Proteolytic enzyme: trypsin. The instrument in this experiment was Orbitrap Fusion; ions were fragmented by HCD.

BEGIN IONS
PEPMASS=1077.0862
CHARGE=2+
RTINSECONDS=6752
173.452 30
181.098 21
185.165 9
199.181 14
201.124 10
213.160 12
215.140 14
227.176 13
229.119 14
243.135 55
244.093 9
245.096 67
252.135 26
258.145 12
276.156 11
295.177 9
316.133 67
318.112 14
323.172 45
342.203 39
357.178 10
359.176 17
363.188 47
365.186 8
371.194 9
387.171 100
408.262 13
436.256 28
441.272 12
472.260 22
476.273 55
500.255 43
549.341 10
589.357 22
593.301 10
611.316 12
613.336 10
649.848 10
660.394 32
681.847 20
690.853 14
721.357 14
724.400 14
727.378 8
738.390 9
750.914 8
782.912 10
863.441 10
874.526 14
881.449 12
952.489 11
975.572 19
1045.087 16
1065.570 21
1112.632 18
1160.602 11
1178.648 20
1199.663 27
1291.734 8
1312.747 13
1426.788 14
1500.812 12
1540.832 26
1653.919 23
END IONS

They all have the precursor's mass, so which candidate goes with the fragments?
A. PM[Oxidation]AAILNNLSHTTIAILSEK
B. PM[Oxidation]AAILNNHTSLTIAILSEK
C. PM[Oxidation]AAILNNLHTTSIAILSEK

Option: A; peptide: PM[Oxidation]AAILNNLSHTTIAILSEK. Ion types: b and y; matched: 21 for A, 18 for B and 18 for C.

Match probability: 99%
Labelled peaks: 181.098 b2-CH4SO, 199.181 internal IL-CO, 201.124 internal LS, 215.140 internal TI, 227.176 internal IL, 245.096 b2, 252.135 b3-CH4SO, 258.145 y2-H2O, 276.156 y2, 316.133 b3, 323.172 b4-CH4SO, 359.176 a4, 363.188 y3, 387.171 b4, 436.256 b5-CH4SO, 472.260 a5, 476.273 y4, 500.255 b5, 549.341 b6-CH4SO, 589.357 y5, 613.336 b6, 660.394 y6, 681.847 b13-H2O^2, 690.853 b13^2, 727.378 b7, 738.390 b14-H2O^2, 782.912 b15^2, 874.526 y8, 975.572 y9, 1045.087 precursor-CH4SO^2, 1112.632 y10, 1199.663 y11, 1312.747 y12, 1426.788 y13, 1500.812 b15-CH4SO, 1540.832 y14, 1653.919 y15